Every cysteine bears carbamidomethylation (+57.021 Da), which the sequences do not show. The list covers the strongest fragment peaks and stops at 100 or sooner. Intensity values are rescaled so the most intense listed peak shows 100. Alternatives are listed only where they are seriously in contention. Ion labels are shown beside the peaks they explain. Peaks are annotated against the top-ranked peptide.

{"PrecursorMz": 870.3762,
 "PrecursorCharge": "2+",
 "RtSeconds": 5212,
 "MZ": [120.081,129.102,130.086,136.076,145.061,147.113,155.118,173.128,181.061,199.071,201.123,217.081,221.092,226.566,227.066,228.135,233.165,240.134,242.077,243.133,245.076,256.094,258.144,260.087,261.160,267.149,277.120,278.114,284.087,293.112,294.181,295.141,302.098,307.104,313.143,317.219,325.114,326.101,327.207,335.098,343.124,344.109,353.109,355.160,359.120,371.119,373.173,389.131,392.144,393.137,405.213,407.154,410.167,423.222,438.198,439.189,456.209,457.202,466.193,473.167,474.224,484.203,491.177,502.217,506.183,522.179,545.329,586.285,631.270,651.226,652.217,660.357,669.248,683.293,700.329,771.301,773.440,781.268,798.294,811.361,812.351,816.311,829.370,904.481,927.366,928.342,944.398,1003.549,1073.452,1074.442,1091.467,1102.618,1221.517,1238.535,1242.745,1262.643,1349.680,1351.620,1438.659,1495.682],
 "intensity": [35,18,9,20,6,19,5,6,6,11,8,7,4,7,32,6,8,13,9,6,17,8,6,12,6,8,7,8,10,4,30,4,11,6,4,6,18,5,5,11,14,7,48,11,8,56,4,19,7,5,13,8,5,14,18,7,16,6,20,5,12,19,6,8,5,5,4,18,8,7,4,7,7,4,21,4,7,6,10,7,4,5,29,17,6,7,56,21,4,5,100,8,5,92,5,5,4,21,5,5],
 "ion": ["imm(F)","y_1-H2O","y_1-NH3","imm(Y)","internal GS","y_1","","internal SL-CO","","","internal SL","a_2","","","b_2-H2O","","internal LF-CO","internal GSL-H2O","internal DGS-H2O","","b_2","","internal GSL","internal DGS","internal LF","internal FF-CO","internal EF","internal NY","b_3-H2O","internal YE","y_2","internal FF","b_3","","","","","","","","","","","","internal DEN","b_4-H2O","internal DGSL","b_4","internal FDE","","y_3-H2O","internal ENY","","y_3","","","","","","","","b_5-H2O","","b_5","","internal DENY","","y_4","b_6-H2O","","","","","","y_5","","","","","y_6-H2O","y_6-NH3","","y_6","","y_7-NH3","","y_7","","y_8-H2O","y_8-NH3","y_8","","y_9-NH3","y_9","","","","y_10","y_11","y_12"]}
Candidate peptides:
  EDGSLFFDENYEFK (secure, 99%)
Monoisotopic mass: 1738.7362 Da; Precursor mass error: +0.9 ppm; Source protein: Transketolase (Ferpe_1960, H9UER5); Location: 479-492; Taxon: Fervidobacterium pennivorans; Precursor neutral mass: 1738.738 Da

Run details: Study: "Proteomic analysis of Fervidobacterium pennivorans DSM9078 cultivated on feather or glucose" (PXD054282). Taxonomy: Fervidobacterium pennivorans DSM 9078. Experimental condition: strain: DSM 9078; genome: CP003260. enzyme=trypsin. Note that the instrument was Orbitrap Exploris 480.